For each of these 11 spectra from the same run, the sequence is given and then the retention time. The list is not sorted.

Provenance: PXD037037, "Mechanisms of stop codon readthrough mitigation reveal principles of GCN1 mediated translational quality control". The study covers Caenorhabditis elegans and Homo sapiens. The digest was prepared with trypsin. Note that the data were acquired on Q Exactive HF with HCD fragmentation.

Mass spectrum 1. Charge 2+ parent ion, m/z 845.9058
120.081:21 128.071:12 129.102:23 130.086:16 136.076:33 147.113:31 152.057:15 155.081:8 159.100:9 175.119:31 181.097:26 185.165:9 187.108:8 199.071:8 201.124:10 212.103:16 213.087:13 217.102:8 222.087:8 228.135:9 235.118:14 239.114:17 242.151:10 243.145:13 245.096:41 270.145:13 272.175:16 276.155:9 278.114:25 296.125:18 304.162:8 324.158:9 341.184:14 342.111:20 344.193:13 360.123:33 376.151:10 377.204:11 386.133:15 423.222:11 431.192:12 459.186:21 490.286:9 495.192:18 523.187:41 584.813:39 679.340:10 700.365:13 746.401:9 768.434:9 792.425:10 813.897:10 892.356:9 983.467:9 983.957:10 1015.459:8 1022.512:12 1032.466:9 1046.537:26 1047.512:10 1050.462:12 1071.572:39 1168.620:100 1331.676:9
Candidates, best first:
1) M(+15.99)PDYPPEVQQLTEK 99%
Peaks accounted for: 129.102 (y1-H2O); 130.086 (y1-NH3); 136.076 (Y immonium); 147.113 (y1); 181.097 (b2-CH4SO); 213.087 (internal-PD); 217.102 (a2); 228.135 (internal-VQ); 242.151 (internal-QL); 245.096 (b2); 276.155 (y2); 296.125 (b3-CH4SO); 324.158 (internal-PPE); 342.111 (b3-H2O); 360.123 (b3); 376.151 (internal-PDY); 377.204 (y3); 423.222 (internal-PPEV); 459.186 (b4-CH4SO); 490.286 (y4); 495.192 (a4); 523.187 (b4); 584.813 (y10^2); 679.340 (internal-PPEVQQ); 746.401 (y6); 1071.572 (y9); 1168.620 (y10); 1331.676 (y11)
RT (min): 97.9

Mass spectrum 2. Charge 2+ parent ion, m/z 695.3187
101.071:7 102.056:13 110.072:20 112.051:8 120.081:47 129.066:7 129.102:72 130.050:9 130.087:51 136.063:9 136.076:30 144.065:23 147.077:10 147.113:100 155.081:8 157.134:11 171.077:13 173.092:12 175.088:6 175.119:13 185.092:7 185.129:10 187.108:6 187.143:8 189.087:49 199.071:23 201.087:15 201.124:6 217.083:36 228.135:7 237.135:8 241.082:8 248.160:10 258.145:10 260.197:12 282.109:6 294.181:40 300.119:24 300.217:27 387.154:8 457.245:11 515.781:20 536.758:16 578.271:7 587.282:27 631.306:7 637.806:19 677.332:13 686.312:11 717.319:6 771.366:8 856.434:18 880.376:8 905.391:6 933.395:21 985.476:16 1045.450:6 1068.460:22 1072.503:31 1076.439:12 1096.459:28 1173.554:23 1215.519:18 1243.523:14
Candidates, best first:
1) DTTSENREYFK 99%
Peaks accounted for: 102.056 (E immonium); 120.081 (F immonium); 129.102 (y1-H2O); 130.087 (y1-NH3); 136.076 (Y immonium); 147.113 (y1); 189.087 (a2); 199.071 (b2-H2O); 217.083 (b2); 294.181 (y2); 300.119 (b3-H2O); 387.154 (b4-H2O); 457.245 (y3); 536.758 (y8^2); 578.271 (y9-H2O^2); 587.282 (y9^2); 637.806 (y10^2); 686.312 (prec-H2O^2); 856.434 (y6); 933.395 (b8); 985.476 (y7); 1068.460 (a9); 1072.503 (y8); 1096.459 (b9); 1173.554 (y9); 1243.523 (b10)
RT (min): 32.3

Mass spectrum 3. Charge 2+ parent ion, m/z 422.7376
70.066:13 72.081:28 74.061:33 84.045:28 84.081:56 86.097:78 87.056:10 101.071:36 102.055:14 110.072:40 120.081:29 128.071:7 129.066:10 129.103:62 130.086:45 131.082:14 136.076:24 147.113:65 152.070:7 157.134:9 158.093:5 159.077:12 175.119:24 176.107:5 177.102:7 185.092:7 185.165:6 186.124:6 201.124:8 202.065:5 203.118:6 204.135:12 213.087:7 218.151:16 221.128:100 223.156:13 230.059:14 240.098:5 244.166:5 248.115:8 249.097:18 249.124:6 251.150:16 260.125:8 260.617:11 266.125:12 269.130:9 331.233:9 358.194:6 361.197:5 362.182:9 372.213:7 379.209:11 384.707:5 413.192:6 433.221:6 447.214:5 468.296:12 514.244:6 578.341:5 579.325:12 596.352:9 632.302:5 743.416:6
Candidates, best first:
1) TFQHIAK 99%
Peaks accounted for: 74.061 (a1); 84.045 (Q-NH3 immonium); 84.081 (K-NH3 immonium); 86.097 (L/I immonium); 101.071 (Q immonium); 110.072 (H immonium); 120.081 (F immonium); 129.103 (y1-H2O); 130.086 (y1-NH3); 147.113 (y1); 201.124 (y2-NH3); 218.151 (y2); 221.128 (a2); 223.156 (internal-HI-CO); 249.124 (b2); 251.150 (internal-HI); 266.125 (internal-QH); 331.233 (y3); 372.213 (y6^2); 379.209 (internal-QHI); 413.192 (internal-FQH); 468.296 (y4); 514.244 (b4); 579.325 (y5-NH3); 596.352 (y5); 743.416 (y6)
RT (min): 16.2

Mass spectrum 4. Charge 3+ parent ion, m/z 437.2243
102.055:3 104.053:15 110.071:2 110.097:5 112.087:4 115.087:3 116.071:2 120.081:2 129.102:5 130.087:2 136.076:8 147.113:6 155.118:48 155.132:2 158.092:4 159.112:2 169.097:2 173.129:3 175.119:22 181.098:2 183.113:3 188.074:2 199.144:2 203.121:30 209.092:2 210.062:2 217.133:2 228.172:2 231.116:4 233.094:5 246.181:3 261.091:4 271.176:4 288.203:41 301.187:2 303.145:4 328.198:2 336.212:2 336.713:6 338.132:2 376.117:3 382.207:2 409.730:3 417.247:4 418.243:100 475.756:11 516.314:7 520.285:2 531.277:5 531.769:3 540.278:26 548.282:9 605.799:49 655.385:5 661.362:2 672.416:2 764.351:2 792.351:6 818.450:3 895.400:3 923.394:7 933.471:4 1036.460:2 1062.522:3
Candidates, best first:
1) VMEDYRVEIR 99%
Peaks accounted for: 102.055 (E immonium); 104.053 (M immonium); 112.087 (R-NH3 immonium); 136.076 (Y immonium); 158.092 (y1-NH3); 175.119 (y1); 203.121 (a2); 231.116 (b2); 233.094 (internal-ME-CO); 261.091 (internal-ME); 271.176 (y2-NH3); 288.203 (y2); 328.198 (y5-NH3^2); 336.713 (y5^2); 376.117 (internal-MED); 409.730 (y6-NH3^2); 417.247 (y3); 418.243 (y6^2); 475.756 (y7^2); 516.314 (y4); 531.277 (y8-H2O^2); 531.769 (y8-NH3^2); 540.278 (y8^2); 548.282 (internal-YRVE); 605.799 (y9^2); 655.385 (y5-NH3); 672.416 (y5); 818.450 (y6-NH3); 933.471 (y7-NH3); 1062.522 (y8-NH3)
RT (min): 68.9

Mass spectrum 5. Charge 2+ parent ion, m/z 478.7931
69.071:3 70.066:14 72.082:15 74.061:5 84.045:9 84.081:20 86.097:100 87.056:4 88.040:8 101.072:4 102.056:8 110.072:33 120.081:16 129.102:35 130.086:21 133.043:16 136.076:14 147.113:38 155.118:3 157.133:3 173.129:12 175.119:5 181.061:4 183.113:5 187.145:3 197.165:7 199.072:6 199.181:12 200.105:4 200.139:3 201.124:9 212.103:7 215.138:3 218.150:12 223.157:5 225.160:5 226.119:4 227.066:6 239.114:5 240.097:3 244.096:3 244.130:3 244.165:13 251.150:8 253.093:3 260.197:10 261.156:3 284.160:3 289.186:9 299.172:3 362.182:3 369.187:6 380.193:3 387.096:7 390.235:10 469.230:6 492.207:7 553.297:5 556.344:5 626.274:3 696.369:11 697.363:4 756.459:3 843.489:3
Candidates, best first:
1) ISTVAQLPK 85%
Peaks accounted for: 70.066 (P immonium); 72.082 (V immonium); 74.061 (T immonium); 84.045 (Q-NH3 immonium); 84.081 (K-NH3 immonium); 86.097 (L/I immonium); 101.072 (Q immonium); 129.102 (y1-H2O); 130.086 (y1-NH3); 147.113 (y1); 173.129 (a2); 183.113 (b2-H2O); 201.124 (b2); 244.165 (y2); 284.160 (b3-H2O); 299.172 (internal-VAQ); 556.344 (y5); 756.459 (y7); 843.489 (y8)
RT (min): 64.8

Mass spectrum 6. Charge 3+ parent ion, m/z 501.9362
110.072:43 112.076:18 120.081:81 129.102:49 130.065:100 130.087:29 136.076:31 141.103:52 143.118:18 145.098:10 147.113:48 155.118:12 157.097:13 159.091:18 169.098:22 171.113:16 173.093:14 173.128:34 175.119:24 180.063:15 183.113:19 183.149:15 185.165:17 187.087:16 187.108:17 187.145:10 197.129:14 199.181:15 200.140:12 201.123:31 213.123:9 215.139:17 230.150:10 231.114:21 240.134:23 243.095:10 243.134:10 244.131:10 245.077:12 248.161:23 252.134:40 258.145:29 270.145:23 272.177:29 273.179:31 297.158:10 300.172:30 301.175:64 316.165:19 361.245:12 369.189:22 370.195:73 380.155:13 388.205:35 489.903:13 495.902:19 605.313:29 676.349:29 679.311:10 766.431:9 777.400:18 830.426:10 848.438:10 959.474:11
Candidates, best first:
1) VGLSGLEATADEITK 99%
Peaks accounted for: 129.102 (a2); 130.087 (y1-NH3); 147.113 (y1); 157.097 (b2); 230.150 (y2-H2O); 248.161 (y2); 361.245 (y3); 605.313 (y5); 676.349 (y6); 777.400 (y7); 830.426 (y8-H2O); 848.438 (y8); 959.474 (y9-H2O)
RT (min): 126.5

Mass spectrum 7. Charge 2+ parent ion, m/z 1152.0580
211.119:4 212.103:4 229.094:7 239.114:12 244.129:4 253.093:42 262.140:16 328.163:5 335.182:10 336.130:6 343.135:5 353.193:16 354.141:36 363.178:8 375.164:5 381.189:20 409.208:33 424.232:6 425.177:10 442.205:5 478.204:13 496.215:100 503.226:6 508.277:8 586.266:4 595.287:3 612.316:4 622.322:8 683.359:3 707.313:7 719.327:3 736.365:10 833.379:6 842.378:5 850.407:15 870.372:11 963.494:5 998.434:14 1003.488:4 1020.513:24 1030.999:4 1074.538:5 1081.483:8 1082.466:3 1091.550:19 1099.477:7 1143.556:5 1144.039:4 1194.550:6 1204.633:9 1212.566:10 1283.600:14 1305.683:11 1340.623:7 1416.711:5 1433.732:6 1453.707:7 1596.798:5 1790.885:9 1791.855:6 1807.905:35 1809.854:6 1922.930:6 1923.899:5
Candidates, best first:
1) AATHDPNYQTLAGLNNNVFDK 99%
Peaks accounted for: 211.119 (internal-TH-CO); 212.103 (internal-PN); 229.094 (internal-NN); 239.114 (internal-TH); 244.129 (b3); 253.093 (internal-HD); 262.140 (y2); 328.163 (internal-NNV); 336.130 (internal-THD-H2O); 343.135 (internal-NNN); 353.193 (a4); 354.141 (internal-THD); 363.178 (b4-H2O); 375.164 (internal-PNY); 381.189 (b4); 409.208 (y3); 425.177 (internal-ATHD); 442.205 (internal-NNNV); 478.204 (b5-H2O); 496.215 (b5); 503.226 (internal-PNYQ); 508.277 (y4); 622.322 (y5); 707.313 (b7); 736.365 (y6); 833.379 (y7-NH3); 842.378 (a8); 850.407 (y7); 870.372 (b8); 963.494 (y8); 998.434 (b9); 1003.488 (y9-NH3); 1020.513 (y9); 1081.483 (b10-H2O); 1082.466 (b10-NH3); 1091.550 (y10); 1099.477 (b10); 1143.556 (prec-NH3^2); 1194.550 (b11-H2O); 1204.633 (y11); 1212.566 (b11); 1283.600 (b12); 1305.683 (y12); 1340.623 (b13); 1416.711 (y13-NH3); 1433.732 (y13); 1453.707 (b14); 1596.798 (y14); 1790.885 (y16-NH3); 1807.905 (y16); 1922.930 (y17)
RT (min): 109.0

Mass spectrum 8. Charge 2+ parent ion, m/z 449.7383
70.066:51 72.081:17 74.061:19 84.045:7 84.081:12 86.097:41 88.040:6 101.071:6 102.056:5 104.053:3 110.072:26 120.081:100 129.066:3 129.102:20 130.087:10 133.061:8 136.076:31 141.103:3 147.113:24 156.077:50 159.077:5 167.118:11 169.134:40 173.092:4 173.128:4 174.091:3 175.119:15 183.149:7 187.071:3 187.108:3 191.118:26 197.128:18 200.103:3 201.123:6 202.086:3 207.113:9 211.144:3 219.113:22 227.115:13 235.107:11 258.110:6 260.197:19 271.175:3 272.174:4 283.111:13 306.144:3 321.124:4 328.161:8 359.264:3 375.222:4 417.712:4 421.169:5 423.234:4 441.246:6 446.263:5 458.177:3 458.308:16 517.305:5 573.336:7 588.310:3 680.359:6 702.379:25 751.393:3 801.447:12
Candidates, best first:
1) FAYAADLK 99%
Peaks accounted for: 84.081 (K-NH3 immonium); 86.097 (L/I immonium); 88.040 (D immonium); 120.081 (F immonium); 129.102 (y1-H2O); 130.087 (y1-NH3); 136.076 (Y immonium); 147.113 (y1); 191.118 (a2); 219.113 (b2); 258.110 (internal-AAD); 260.197 (y2); 306.144 (internal-AYA); 375.222 (y3); 421.169 (internal-YAAD); 446.263 (y4); 517.305 (y5); 680.359 (y6); 751.393 (y7)
RT (min): 69.9

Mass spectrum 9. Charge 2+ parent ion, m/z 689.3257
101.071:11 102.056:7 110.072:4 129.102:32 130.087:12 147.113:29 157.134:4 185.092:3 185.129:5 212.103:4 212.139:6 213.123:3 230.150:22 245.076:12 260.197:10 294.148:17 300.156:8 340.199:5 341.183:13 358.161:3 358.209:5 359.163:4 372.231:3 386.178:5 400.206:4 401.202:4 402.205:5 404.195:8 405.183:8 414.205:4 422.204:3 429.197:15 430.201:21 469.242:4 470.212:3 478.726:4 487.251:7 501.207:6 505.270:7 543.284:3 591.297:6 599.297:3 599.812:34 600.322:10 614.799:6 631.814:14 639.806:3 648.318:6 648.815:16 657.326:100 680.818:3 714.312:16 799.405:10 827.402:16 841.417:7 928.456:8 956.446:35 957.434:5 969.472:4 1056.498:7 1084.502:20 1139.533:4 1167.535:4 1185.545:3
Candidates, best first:
1) DNRDVNLEQM(+15.99)K 99%
Peaks accounted for: 101.071 (Q immonium); 102.056 (E immonium); 129.102 (y1-H2O); 130.087 (y1-NH3); 147.113 (y1); 230.150 (y2-CH4SO); 294.148 (y2); 358.209 (y3-CH4SO); 386.178 (b3); 404.195 (y3-H2O); 405.183 (y3-NH3); 414.205 (b7^2); 422.204 (y3); 470.212 (b8-NH3^2); 478.726 (b8^2); 487.251 (y4-CH4SO); 501.207 (b4); 599.812 (y10-CH4SO^2); 631.814 (y10^2); 657.326 (prec-CH4SO^2); 680.818 (prec-NH3^2); 714.312 (b6); 799.405 (a7); 827.402 (b7); 928.456 (a8); 956.446 (b8); 1084.502 (b9); 1167.535 (b10-CH4SO)
RT (min): 26.7

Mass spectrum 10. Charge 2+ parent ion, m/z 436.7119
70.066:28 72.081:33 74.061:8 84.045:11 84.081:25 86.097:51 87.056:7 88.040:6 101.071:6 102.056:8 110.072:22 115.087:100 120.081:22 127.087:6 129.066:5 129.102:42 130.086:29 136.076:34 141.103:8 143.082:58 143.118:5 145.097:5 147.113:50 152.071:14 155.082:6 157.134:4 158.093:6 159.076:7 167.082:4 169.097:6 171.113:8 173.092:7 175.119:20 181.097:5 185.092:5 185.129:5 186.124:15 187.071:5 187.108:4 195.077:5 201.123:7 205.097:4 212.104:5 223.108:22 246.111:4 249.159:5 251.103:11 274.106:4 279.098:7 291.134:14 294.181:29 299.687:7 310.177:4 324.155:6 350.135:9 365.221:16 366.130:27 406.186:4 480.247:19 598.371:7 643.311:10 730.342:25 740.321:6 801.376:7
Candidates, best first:
1) AASYDAFK 99%
Peaks accounted for: 84.081 (K-NH3 immonium); 88.040 (D immonium); 115.087 (a2); 120.081 (F immonium); 129.102 (y1-H2O); 130.086 (y1-NH3); 136.076 (Y immonium); 143.082 (b2); 147.113 (y1); 159.076 (internal-AS); 187.071 (internal-DA); 212.104 (b3-H2O); 223.108 (internal-SY-CO); 251.103 (internal-SY); 279.098 (internal-YD); 294.181 (y2); 350.135 (internal-YDA); 365.221 (y3); 366.130 (internal-SYD); 480.247 (y4); 643.311 (y5); 730.342 (y6); 801.376 (y7)
RT (min): 42.5

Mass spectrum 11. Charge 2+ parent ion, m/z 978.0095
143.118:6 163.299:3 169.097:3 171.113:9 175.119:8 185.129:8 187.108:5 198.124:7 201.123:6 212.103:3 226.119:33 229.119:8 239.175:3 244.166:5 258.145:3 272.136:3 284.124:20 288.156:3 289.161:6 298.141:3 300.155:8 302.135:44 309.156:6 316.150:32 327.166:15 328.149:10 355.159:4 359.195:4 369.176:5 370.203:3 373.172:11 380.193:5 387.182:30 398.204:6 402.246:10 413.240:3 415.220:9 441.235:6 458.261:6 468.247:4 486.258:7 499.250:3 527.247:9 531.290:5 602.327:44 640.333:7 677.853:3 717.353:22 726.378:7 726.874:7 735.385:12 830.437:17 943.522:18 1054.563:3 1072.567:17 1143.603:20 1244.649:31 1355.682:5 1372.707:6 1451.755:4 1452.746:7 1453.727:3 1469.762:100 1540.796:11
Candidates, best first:
1) VSDLAPQTAELIDAEINR 99%
Peaks accounted for: 169.097 (b2-H2O); 175.119 (y1); 185.129 (internal-LA); 187.108 (b2); 198.124 (internal-PQ-CO); 201.123 (internal-DL-CO); 226.119 (internal-PQ); 229.119 (internal-DL); 272.136 (y2-NH3); 284.124 (b3-H2O); 289.161 (y2); 298.141 (internal-SDL-H2O); 300.155 (internal-DLA); 302.135 (b3); 309.156 (internal-PQT-H2O); 316.150 (internal-SDL); 327.166 (internal-PQT); 398.204 (internal-APQT); 402.246 (y3); 413.240 (internal-LIDA); 415.220 (b4); 458.261 (a5); 468.247 (b5-H2O); 486.258 (b5); 527.247 (internal-PQTAE); 531.290 (y4); 602.327 (y5); 640.333 (internal-PQTAEL); 677.853 (y12-H2O^2); 717.353 (y6); 726.378 (y13-H2O^2); 726.874 (y13-NH3^2); 735.385 (y13^2); 830.437 (y7); 943.522 (y8); 1054.563 (y9-H2O); 1072.567 (y9); 1143.603 (y10); 1244.649 (y11); 1355.682 (y12-NH3); 1372.707 (y12); 1451.755 (y13-H2O); 1452.746 (y13-NH3); 1469.762 (y13); 1540.796 (y14)
RT (min): 140.4